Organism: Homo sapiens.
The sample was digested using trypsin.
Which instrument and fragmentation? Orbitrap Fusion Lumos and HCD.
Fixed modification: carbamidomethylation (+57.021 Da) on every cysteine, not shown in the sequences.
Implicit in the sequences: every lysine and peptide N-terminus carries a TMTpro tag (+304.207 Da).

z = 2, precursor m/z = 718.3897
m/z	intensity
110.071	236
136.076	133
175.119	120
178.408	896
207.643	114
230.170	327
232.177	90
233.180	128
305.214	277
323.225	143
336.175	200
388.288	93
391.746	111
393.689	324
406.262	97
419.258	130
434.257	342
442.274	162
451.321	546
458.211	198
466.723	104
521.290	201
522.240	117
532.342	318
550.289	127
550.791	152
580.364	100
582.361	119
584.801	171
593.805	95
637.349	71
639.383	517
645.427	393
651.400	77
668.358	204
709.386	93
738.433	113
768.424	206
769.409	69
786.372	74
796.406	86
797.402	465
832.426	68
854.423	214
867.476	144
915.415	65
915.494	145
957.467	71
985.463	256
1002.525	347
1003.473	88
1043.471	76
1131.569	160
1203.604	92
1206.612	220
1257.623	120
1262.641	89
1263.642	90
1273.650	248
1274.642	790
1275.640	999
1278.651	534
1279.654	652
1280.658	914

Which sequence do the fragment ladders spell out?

Precursor neutral mass is 1434.765 Da (m/z 718.3897, charge state 2+).

y series read C-terminus first; origin at water plus a proton (19.018):
y1 451.321: +432.303 = K(+304.21)
y2 582.361: +131.040 = M
y3 639.383: +57.022 = G
y4 768.424: +129.041 = E
y5 915.494: +147.070 = F
y6 1002.525: +87.031 = S
From the last y ion to the whole peptide (MH+): 433.25 = E with the terminal +304.21

For the b series, read from the N-terminus and start from a proton (1.007):
b1 434.257: +433.250 = E with the terminal +304.21
b2 521.290: +87.033 = S
b3 668.358: +147.068 = F
b4 797.402: +129.044 = E
b5 854.423: +57.021 = G
b6 985.463: +131.040 = M
Mass difference, last b ion to MH+ minus H2O: 432.30 = K(+304.21)

The matched peptide is ESFEGMK, calculated mass 1434.767 Da.

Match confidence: very high, 99%
Peaks accounted for: whole tag at 305.214 | a1 at 406.262 | b1 at 434.257 | y1 at 451.321 | b2 at 521.290 | y2 at 582.361 | y3 at 639.383 | b3 at 668.358 | precursor-H2O 2+ at 709.386 | y4 at 768.424 | a4 at 769.409 | b4 at 797.402 | b5 at 854.423 | y5 at 915.494 | a6 at 957.467 | b6 at 985.463 | y6 at 1002.525